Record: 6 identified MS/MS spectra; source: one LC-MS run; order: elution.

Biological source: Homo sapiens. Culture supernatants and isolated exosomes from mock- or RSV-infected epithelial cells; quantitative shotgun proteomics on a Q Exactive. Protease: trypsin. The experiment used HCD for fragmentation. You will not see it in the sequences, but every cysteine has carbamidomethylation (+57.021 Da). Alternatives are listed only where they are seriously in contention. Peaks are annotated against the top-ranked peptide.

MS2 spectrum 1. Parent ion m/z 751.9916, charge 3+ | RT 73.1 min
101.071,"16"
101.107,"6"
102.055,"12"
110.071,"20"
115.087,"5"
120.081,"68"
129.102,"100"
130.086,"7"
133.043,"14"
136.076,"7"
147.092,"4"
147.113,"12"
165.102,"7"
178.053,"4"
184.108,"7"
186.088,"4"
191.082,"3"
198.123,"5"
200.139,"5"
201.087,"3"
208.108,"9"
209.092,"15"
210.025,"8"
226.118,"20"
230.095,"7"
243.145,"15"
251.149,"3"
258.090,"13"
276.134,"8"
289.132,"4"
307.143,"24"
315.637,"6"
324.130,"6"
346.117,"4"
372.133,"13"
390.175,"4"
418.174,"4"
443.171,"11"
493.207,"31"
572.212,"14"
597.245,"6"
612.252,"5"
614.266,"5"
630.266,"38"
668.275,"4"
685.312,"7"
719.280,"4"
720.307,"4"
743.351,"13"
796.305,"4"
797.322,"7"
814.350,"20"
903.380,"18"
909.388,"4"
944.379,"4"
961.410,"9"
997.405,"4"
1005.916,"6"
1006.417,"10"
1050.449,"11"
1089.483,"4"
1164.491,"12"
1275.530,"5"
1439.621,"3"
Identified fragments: y1 (147.11), y2 (307.14), y4 (493.21), y5 (630.27), y5^2 (315.64), y6 (743.35), y7 (903.38), y8 (1050.45), y9 (1164.49), y11 (1439.62), y11^2 (720.31), y16^2 (1005.92), b2 (243.15), b5 (614.27), b6 (685.31), b7 (814.35), b8 (961.41), b9 (1089.48), b15^2 (909.39), y1-H2O (129.10), y1-NH3 (130.09), y2-H2O (289.13), y3-H2O (418.17), y5-H2O (612.25), y10-NH3 (1275.53), y16-NH3^2 (997.41), b2-NH3 (226.12), b5-NH3 (597.25), b6-NH3 (668.28), b7-NH3 (797.32), a1 (101.11), NA internal (186.09), AE internal (201.09), PC-CO internal (230.10), IH internal (251.15), PC internal (258.09), FQ internal (276.13), HGE internal (324.13), CNA internal (346.12), NPC internal (372.13), FQN internal (390.18), PCNA internal (443.17), PCNAE internal (572.21), PCNAEF internal (719.28), imm(Q) (101.07), imm(E) (102.06), imm(H) (110.07), imm(F) (120.08), imm(C(cam)) (133.04), y16^2 M+1 (1006.42)
Ranked matches:
  KNPCNAEFQNFCIHGECK selected as M+1 [90%]
Formula: C94H141N29O30S3

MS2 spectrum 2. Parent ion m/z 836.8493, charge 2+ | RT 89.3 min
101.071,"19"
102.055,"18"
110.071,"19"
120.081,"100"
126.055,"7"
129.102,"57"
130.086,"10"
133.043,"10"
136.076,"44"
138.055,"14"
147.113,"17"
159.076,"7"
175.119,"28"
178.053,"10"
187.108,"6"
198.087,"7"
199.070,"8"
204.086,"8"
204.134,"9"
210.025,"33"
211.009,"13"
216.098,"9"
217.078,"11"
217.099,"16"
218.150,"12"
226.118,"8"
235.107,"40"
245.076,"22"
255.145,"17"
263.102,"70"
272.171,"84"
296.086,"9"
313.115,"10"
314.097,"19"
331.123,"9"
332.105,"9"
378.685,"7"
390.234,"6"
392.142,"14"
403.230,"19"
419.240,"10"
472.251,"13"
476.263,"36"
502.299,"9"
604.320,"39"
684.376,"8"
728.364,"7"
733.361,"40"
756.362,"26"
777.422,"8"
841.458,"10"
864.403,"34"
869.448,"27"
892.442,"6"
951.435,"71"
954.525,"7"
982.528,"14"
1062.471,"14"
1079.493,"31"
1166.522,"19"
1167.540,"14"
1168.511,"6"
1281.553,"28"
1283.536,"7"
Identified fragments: y1 (175.12), y2 (272.17), y3 (419.24), y4 (476.26), y5 (604.32), y6 (733.36), y7 (864.40), y8 (951.44), y9 (1079.49), y10 (1166.52), y11 (1281.55), b2 (263.10), b3 (392.14), y2-NH3 (255.15), y9-NH3 (1062.47), a2 (235.11), SQ-H2O internal (198.09), SQ internal (216.10), DE internal (245.08), N[Deamidated]SQ-H2O internal (313.12), N[Deamidated]SQ internal (331.12), imm(Q) (101.07), imm(E) (102.06), imm(F) (120.08)
Ranked matches:
  FDEN[Deamidated]SQSMEQGFPR [99%]
Formula: C70H101N19O27S

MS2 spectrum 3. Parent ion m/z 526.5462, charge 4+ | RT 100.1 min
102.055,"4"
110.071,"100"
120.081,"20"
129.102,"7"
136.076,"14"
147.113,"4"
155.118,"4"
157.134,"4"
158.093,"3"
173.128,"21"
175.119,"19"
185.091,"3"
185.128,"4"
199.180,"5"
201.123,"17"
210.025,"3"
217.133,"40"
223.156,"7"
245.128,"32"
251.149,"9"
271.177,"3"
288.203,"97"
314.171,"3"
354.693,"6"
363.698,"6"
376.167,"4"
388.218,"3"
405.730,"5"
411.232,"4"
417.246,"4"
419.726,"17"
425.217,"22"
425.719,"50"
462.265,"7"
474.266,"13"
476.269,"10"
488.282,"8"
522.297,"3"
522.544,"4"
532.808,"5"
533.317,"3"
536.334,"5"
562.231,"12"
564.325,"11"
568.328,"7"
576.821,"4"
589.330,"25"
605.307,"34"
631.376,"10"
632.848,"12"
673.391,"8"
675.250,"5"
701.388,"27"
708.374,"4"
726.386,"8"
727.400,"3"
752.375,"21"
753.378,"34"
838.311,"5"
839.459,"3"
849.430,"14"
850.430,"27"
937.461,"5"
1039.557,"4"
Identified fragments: y1 (175.12), y2 (288.20), y3 (417.25), y4 (488.28), y5 (589.33), y6 (726.39), y6^2 (363.70), y9 (1039.56), y10^2 (576.82), b4 (564.33), b5 (701.39), b6^2 (419.73), b7^2 (476.27), b8^2 (532.81), b9^2 (568.33), b10^2 (632.85), y1-NH3 (158.09), y2-NH3 (271.18), y6-H2O (708.37), y6-H2O^2 (354.69), y7-H2O^2 (411.23), a4 (536.33), a5 (673.39), IA-CO internal (157.13), IA internal (185.13), LH-CO internal (223.16), LH internal (251.15), IAE internal (314.17), imm(E) (102.06), imm(H) (110.07), imm(F) (120.08)
Ranked matches:
  RFFLHHLIAEIHTAEIR [99%]
Formula: C98H151N29O23

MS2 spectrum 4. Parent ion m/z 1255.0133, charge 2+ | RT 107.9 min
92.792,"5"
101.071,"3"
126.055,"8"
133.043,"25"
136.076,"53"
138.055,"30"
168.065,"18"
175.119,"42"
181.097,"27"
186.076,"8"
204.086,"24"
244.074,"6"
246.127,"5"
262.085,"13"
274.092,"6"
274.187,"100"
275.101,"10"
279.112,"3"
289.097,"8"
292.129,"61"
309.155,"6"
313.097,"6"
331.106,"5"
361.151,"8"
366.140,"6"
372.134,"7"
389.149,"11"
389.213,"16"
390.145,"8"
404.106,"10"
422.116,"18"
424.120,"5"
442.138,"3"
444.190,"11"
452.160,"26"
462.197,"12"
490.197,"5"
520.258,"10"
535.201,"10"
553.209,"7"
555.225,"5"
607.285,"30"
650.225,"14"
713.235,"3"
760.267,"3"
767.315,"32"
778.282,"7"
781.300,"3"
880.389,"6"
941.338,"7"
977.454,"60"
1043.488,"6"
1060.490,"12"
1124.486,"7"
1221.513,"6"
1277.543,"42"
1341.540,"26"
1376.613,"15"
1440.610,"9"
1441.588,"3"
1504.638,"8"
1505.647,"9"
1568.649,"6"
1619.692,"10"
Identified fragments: y1 (175.12), y2 (274.19), y3 (389.21), y4 (520.26), y5 (607.29), y6 (767.32), y8 (977.45), y9 (1124.49), y11 (1341.54), y12 (1440.61), b2 (292.13), b3 (452.16), b4 (553.21), b5 (713.24), y9-CH4SO (1060.49), y11-CH4SO (1277.54), y12-CH4SO (1376.61), y15-CH4SO (1619.69), b2-NH3 (275.10), b4-H2O (535.20), CT-H2O internal (244.07), CT internal (262.09), QC internal (289.10), LCS internal (361.15), QCT-H2O internal (372.13), CLD internal (389.15), QCT internal (390.15), CTC-H2O internal (404.11), CTC internal (422.12), TCLD internal (490.20), imm(Q) (101.07), imm(C(cam)) (133.04), imm(Y) (136.08)
Ranked matches:
  YQCTCLDGAVGCM[Oxidation]PLCSMDVR [99%]
Formula: C99H161N29O35S6

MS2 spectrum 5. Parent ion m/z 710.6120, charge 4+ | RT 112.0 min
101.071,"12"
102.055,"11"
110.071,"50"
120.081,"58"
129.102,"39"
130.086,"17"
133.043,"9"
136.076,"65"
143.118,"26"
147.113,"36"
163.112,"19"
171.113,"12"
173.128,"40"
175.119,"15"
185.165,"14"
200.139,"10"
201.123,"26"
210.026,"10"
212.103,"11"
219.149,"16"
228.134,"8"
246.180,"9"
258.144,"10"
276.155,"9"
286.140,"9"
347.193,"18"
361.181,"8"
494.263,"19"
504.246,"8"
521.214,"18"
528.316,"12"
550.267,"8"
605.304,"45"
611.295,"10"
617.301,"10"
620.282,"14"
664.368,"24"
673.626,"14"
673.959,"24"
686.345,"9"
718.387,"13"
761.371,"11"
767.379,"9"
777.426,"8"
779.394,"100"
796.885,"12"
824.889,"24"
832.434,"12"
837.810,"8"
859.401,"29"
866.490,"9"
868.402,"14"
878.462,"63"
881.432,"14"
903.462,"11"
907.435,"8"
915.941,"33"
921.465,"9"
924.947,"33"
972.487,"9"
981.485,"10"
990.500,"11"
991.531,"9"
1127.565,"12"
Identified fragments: y1 (147.11), y2 (276.16), y3 (347.19), y4 (494.26), y6 (664.37), y7 (779.39), y8 (878.46), b5 (605.30), b6 (718.39), b7 (832.43), b8 (903.46), b9 (990.50), b10 (1127.57), b13^2 (767.38), b14^2 (824.89), b14^3 (550.27), b15^2 (881.43), b16^2 (924.95), b17^2 (981.49), y1-H2O (129.10), y1-NH3 (130.09), y2-H2O (258.14), b2-NH3^2 (120.08), b9-H2O (972.49), b16-H2O^2 (915.94), GL-CO internal (143.12), GL internal (171.11), LS-CO internal (173.13), IN-CO internal (200.14), LS internal (201.12), IN internal (228.13), N[Deamidated]GL internal (286.14), imm(E) (102.06), imm(H) (110.07), imm(Y) (136.08)
Ranked matches:
  RVFSDINASHKDYDLSIVN[Deamidated]GLFAEK [99%]
Formula: C127H195N33O41

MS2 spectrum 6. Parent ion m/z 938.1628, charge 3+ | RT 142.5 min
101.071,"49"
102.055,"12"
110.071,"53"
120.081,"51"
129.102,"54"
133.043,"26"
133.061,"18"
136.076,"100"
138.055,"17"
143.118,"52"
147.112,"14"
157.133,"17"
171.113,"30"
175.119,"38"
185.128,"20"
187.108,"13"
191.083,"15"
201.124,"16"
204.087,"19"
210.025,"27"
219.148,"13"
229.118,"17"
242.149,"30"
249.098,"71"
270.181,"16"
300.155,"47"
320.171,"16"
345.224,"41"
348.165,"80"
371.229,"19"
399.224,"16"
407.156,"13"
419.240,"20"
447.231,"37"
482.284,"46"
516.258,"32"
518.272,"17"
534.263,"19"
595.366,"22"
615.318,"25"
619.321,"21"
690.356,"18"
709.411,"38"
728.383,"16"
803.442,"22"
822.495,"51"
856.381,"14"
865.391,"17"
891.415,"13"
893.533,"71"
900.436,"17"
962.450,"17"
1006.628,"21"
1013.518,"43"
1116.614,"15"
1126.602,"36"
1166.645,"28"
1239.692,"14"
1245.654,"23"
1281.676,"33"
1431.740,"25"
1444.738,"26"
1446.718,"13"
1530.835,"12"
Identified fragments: y1 (175.12), y3 (345.22), y4 (482.28), y5 (595.37), y6 (709.41), y7 (822.50), y8 (893.53), y9 (1006.63), y10 (1166.65), y11 (1281.68), y12 (1444.74), b2 (185.13), b3 (300.16), b4 (399.22), b8 (900.44), b9 (1013.52), b10 (1126.60), b11 (1239.69), b6-NH3^2 (320.17), a2 (157.13), a4 (371.23), GL-CO internal (143.12), GL internal (171.11), DL-CO internal (201.12), DL internal (229.12), LQ internal (242.15), QYD internal (407.16), imm(Q) (101.07), imm(E) (102.06), imm(H) (110.07), imm(C(cam)) (133.04), imm(Y) (136.08)
Ranked matches:
  IADVKEEDLLLQYDCLALNLHGLR selected as M+1 [90%]
Formula: C124H203N33O39S